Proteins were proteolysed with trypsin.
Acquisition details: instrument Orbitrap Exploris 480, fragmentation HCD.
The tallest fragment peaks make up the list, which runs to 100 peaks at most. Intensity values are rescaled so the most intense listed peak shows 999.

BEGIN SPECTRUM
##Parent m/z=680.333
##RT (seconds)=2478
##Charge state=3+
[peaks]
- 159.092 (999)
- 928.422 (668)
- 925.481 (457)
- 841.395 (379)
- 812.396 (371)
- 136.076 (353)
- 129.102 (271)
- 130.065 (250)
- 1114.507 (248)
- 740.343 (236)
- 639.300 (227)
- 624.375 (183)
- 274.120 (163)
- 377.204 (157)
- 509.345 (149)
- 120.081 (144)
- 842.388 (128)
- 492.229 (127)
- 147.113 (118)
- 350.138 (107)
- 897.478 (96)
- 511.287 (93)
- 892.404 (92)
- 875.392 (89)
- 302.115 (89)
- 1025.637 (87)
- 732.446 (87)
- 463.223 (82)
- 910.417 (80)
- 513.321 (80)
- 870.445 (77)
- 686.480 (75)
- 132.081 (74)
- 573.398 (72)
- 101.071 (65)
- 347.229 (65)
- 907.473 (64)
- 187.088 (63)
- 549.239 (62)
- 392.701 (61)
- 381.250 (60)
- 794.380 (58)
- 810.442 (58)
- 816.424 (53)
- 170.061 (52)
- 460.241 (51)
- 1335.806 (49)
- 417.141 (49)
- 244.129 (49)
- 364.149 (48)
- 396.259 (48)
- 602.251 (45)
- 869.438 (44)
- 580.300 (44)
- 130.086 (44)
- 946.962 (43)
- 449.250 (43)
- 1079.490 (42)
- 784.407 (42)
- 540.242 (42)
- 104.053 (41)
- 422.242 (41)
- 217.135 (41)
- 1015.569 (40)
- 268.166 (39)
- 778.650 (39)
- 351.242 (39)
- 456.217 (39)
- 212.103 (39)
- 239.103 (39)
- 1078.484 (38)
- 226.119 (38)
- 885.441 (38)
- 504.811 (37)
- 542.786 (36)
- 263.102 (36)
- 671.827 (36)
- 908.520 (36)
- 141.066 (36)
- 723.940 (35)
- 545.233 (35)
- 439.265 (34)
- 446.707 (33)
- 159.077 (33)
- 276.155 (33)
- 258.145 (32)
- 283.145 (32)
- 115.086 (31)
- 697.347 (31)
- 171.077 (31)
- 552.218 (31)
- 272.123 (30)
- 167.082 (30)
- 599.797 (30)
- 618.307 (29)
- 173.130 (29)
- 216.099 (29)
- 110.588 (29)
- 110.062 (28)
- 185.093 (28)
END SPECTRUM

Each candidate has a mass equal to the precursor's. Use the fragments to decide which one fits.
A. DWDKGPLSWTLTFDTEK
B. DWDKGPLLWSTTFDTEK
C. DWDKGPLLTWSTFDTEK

Best fit: B

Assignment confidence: secure
Annotated peaks:
120.081,Imm-F
129.102,y1-H2O
130.086,y1-NH3
147.113,y1
159.092,Imm-W
244.129,internal DK
258.145,y2-H2O
263.102,internal FD
268.166,internal GPL
274.120,a2
276.155,y2
302.115,b2
364.149,internal TFD
377.204,y3
381.250,internal GPLL
396.259,internal KGPL
417.141,b3
492.229,y4
545.233,b4
549.239,y9-NH3(2+)
599.797,b10(2+)
602.251,b5
639.300,y5
740.343,y6
794.380,b7-H2O
812.396,b7
841.395,y7
869.438,y15(2+)
897.478,a8
907.473,b8-H2O
910.417,y8-H2O
925.481,b8
928.422,y8
1114.507,y9